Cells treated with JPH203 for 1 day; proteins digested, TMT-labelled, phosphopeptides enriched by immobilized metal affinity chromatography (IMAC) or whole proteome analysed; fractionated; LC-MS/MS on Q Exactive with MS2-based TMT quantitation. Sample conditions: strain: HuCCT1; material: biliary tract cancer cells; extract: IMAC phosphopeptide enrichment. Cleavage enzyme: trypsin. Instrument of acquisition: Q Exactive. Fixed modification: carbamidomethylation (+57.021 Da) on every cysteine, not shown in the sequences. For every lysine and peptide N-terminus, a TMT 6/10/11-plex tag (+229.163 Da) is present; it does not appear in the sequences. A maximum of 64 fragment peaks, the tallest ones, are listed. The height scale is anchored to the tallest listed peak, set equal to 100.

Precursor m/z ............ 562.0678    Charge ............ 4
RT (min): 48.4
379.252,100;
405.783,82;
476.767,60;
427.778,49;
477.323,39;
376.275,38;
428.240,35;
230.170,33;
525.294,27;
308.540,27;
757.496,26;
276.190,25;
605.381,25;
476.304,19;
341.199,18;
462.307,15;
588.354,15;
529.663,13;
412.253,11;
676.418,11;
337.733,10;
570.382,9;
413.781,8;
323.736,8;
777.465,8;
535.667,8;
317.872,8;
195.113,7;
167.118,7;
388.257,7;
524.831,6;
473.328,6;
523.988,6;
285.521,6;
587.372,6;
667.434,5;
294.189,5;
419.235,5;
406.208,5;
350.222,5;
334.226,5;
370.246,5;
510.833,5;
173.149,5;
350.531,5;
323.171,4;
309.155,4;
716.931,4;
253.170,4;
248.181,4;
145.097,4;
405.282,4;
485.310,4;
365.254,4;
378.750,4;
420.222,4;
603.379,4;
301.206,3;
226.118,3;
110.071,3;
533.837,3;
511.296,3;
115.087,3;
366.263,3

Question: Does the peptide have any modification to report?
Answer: Yes, the peptide carries phosphorylation on T3.

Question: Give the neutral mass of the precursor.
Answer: 2244.242 Da. Working: subtract the proton mass 1.00728 from the m/z, then multiply by 4.

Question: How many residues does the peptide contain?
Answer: 14 amino acid residues.

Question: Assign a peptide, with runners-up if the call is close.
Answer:
- SKT[Phospho]PPPPPQTAQTK: 95%

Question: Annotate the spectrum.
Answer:
b3-H3PO4++: 379.252
b4++: 476.767
b4-H3PO4++: 427.778
y2: 477.323
y1: 376.275
b3++: 428.240
intact tag: 230.170
b5++: 525.294
b3-H3PO4: 757.496
y3: 605.381
b5-H3PO4++: 476.304
y3-NH3: 588.354
y4: 676.418
b2++: 337.733
y5: 777.465
int. PP: 195.113
int. PP-CO: 167.118
b6-H3PO4++: 524.831
y3-H2O: 587.372
y3-H2O++: 294.189
b3-H2O++: 419.235
int. PPQ: 323.171
int. PPPQ: 420.222
int. PQ: 226.118

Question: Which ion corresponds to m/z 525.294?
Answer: At m/z 525.294 the ion is b5++, which denotes the first 5 residues (SKTPP), charge 2+.

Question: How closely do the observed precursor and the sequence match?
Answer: m/z (calc) = 562.0695; error = -3.0 ppm.